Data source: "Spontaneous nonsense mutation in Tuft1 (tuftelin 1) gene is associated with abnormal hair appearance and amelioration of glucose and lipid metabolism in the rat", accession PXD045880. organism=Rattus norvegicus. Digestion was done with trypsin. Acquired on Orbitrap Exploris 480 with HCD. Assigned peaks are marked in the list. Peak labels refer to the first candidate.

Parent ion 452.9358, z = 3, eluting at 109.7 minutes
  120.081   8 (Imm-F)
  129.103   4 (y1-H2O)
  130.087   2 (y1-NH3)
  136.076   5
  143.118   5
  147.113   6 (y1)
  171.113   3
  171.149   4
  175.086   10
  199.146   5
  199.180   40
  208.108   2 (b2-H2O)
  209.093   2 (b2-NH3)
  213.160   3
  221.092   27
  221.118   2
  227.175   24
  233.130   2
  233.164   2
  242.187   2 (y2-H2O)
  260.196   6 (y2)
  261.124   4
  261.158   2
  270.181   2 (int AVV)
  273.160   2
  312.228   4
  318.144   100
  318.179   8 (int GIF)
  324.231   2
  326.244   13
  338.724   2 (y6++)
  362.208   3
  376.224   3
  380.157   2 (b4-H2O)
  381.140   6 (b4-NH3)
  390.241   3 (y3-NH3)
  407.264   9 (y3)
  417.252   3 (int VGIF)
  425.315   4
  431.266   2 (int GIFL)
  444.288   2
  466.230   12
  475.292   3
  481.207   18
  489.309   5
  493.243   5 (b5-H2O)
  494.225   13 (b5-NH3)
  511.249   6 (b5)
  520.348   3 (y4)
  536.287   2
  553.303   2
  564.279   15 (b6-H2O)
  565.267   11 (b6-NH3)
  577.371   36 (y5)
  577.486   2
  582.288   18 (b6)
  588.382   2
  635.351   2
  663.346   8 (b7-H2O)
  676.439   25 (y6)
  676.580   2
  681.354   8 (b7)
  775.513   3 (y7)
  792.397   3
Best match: QPDGIAVVGIFLK [confident]
Modifications: none
Elemental formula: C64H105N15O17
Precursor mass error: +3.2 ppm
Share of listed intensity explained: 41%
Taxon: Rattus norvegicus
Observed mass: 1355.786 Da